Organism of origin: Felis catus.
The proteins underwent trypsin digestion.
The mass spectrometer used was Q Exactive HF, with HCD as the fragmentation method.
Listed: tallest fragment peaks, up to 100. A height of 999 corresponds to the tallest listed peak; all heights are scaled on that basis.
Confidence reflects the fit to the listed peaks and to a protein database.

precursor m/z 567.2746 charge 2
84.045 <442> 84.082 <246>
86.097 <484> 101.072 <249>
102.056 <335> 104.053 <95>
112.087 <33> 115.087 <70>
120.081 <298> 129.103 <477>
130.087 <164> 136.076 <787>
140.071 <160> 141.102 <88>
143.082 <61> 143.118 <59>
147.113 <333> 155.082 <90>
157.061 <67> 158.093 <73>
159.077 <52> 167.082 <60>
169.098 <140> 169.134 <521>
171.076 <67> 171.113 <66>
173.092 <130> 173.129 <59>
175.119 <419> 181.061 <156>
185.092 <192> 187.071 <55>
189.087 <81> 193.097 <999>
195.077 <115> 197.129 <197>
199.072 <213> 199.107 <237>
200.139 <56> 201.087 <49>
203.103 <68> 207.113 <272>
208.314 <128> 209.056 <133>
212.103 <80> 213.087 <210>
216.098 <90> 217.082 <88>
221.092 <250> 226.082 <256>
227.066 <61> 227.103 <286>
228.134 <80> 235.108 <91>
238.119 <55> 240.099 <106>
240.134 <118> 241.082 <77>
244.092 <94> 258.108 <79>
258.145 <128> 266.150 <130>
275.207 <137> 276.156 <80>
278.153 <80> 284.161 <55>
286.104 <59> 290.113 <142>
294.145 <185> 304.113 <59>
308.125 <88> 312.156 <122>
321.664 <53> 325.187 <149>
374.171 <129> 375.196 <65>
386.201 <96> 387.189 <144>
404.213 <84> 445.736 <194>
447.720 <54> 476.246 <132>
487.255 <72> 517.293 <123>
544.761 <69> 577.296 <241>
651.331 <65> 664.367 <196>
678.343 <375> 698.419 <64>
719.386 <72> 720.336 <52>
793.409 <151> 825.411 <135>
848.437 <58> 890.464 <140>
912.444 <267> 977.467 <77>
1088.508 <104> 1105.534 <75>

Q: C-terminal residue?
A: K, lysine.

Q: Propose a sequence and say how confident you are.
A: ENPEFLQEK
Probability: 99%
Competing matches: none

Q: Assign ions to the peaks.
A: 84.045 immonium E-H2O; 84.082 immonium K-NH3; 86.097 immonium L/I; 101.072 immonium Q; 102.056 a(1); 120.081 immonium F; 129.103 y(1)-H2O; 130.087 y(1)-NH3; 147.113 y(1); 216.098 a(2); 226.082 b(2)-H2O; 227.066 b(2)-NH3; 244.092 b(2); 258.145 y(2)-H2O; 276.156 y(2); 374.171 int(PEF); 386.201 y(3)-H2O; 387.189 y(3)-NH3; 404.213 y(3); 445.736 y(7)^2; 487.255 int(PEFL); 517.293 y(4); 664.367 y(5); 793.409 y(6); 890.464 y(7)
Further peaks fit a co-eluting peptide: GYSFTTTAER (2+, m/z 566.77): 175.119 y(1); 221.092 b(2); 308.125 b(3); 375.196 y(3); 476.246 y(4); 577.296 y(5); 678.343 y(6); 825.411 y(7); 912.444 y(8)